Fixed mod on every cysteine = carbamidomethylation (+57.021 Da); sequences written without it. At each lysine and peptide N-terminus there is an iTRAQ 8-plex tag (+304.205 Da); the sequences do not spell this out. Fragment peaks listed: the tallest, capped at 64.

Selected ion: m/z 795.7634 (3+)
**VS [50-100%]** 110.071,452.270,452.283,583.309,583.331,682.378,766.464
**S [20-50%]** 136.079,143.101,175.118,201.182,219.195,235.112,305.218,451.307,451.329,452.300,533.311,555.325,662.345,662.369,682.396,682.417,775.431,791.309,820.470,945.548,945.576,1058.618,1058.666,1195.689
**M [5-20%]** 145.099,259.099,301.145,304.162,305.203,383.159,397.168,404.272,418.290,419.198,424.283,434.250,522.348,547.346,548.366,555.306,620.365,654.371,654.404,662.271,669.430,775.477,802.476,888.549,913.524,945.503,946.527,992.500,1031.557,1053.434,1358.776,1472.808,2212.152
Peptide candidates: {"ELDILGIHYNFPFAK": "firm, 99%"}
Molecular formula: C100[13C]14H173N25[15N]2O28
Theoretical neutral mass: 2384.3354 Da
Mass error: -28.1 ppm
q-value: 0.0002
Neutral mass: 2384.268 Da
Order not fixed by the main ion series: none
Marked peaks: 110.07 H immonium, 434.25 b1, 451.31 y1, 522.35 y2, 547.35 b2, 662.37 b3, 669.43 y3, 766.46 y4, 775.43 b4, 888.55 b5, 913.52 y5, 945.55 b6, 1058.62 b7, 1195.69 b8, 1358.78 b9, 1472.81 b10

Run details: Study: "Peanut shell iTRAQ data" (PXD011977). The sample under study is from Arachis hypogaea. The sample: run type: fraction series; material: shell; extract: high-pH reversed-phase peptide fraction; itraq channels: mixed treatment conditions. The protease used was trypsin. Mass spectrometer used: TripleTOF 5600.